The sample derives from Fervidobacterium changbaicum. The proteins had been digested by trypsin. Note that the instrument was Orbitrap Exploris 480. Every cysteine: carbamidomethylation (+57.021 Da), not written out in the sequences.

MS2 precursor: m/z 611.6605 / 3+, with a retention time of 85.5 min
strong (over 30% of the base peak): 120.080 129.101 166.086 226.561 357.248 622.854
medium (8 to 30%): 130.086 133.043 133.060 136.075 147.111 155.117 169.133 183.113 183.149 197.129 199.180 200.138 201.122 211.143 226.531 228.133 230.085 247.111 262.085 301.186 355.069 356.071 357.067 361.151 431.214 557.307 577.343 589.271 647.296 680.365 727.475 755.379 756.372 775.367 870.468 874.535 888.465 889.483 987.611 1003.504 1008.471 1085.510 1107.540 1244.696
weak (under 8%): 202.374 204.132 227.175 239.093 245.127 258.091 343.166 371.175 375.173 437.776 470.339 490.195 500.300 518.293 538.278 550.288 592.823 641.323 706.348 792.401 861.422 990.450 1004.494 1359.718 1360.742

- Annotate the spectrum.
  147.111 -> y1 +K, 357.248 -> y3 +PI, 470.339 -> y4 +I, 727.475 -> y6 +EK, 874.535 -> y7 +F, 437.776 -> y7++, 987.611 -> y8 +L, 1244.696 -> y10 +PC, 622.854 -> y10++, 1359.718 -> y11 +D, 680.365 -> y11++, 247.111 -> b2 +VM[Oxidation], 361.151 -> b3 +N, 589.271 -> b5 +ID, 129.101 -> y1-H2O, 130.086 -> y1-NH3, 183.113 -> b2-CH4SO, 371.175 -> internal-PCL, 490.195 -> internal-M[Oxidation]NID, 518.293 -> internal-LFEK, 120.080 -> imm F, 133.043 -> imm C(cam)

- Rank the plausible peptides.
  VM[Oxidation]NIDPCLFEKIPIK 0.99

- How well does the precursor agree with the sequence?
  Error in ppm: +1.1 (calculated m/z 611.6598).

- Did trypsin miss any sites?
  1 skipped, after K11.